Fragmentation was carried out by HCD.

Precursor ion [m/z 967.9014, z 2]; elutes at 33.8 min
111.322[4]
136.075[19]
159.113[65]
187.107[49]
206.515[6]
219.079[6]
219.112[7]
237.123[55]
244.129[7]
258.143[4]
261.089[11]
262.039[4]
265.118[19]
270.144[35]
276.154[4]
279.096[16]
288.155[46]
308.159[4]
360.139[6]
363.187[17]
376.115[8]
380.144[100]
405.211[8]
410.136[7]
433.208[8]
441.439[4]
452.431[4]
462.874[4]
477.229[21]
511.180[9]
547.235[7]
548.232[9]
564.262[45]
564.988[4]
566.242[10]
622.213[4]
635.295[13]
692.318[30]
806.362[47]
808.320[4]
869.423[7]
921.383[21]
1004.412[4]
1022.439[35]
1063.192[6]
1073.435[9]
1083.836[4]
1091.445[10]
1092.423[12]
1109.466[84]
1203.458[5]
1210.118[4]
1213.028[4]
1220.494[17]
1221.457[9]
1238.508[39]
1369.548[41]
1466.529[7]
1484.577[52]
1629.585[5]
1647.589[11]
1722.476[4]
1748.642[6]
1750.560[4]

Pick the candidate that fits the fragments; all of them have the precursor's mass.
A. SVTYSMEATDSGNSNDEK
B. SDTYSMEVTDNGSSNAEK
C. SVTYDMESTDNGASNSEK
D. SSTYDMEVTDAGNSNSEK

C, SVTYDMESTDNGASNSEK. Matched ions (b and y): 4 for A, 6 for B, 16 for C and 7 for D.

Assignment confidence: 99%
Annotated peaks: 276.154: y2 | 363.187: y3 | 477.229: y4 | 564.262: y5 | 635.295: y6 | 692.318: y7 | 806.362: y8 | 921.383: y9 | 1022.439: y10 | 1109.466: y11 | 1238.508: y12 | 1369.548: y13 | 1484.577: y14 | 187.107: b2 | 288.155: b3 | 566.242: b5 | 258.143: y2-H2O | 547.235: y5-NH3 | 1220.494: y12-H2O | 270.144: b3-H2O | 433.208: b4-H2O | 548.232: b5-H2O | 808.320: b7-H2O | 159.113: a2 | 237.123: int. TY-CO | 261.089: int. ME | 265.118: int. TY | 279.096: int. YD | 376.115: int. DME | 380.144: int. TYD | 410.136: int. YDM | 136.075: Y immonium